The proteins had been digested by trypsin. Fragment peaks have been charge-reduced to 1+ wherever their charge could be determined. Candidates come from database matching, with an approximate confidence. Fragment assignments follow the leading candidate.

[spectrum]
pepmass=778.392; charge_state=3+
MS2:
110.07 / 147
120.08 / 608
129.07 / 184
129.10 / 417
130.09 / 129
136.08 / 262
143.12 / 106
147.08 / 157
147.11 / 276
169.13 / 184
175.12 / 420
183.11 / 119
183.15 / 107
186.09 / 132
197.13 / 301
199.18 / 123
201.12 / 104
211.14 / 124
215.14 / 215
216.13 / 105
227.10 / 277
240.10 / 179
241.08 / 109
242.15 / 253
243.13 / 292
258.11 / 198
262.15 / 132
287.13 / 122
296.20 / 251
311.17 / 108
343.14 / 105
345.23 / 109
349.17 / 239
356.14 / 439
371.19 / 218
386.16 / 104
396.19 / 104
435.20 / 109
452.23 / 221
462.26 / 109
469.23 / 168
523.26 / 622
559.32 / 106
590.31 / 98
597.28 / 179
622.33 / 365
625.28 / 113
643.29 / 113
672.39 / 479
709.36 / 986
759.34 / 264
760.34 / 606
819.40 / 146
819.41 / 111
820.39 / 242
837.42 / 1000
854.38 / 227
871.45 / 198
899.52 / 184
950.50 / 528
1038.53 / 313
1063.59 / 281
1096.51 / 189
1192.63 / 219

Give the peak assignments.
mz,ion
175.12,y1 +R
262.15,y2 +S
452.23,y3 +W[Trp->Kynurenin]
523.26,y4 +A
622.33,y5 +V
709.36,y6 +S
837.42,y7 +Q
950.50,y8 +L
1063.59,y9 +L
1192.63,y10 +E
643.29,b6
435.20,y3-NH3
819.41,y7-H2O
820.39,y7-NH3
625.28,b6-H2O
147.08,a2
356.14,int(PEE)
371.19,int(EIQ)
386.16,int(QEQ)
469.23,int(PEEI)
597.28,int(PEEIQ)

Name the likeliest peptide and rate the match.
{"SSPEEIQEQIELLQSVAW[Trp->Kynurenin]SR": 0.90}

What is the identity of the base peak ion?
You are looking at y7 at m/z 837.42, which corresponds to the last 7 residues (QSVAWSR), charge 1+.

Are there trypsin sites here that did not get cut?
No missed cleavages.

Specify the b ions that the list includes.
b6.

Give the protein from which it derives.
Protein mahjong (LOC118278579, A0A9R0E6Q5, Spodoptera frugiperda), residues 550 to 569.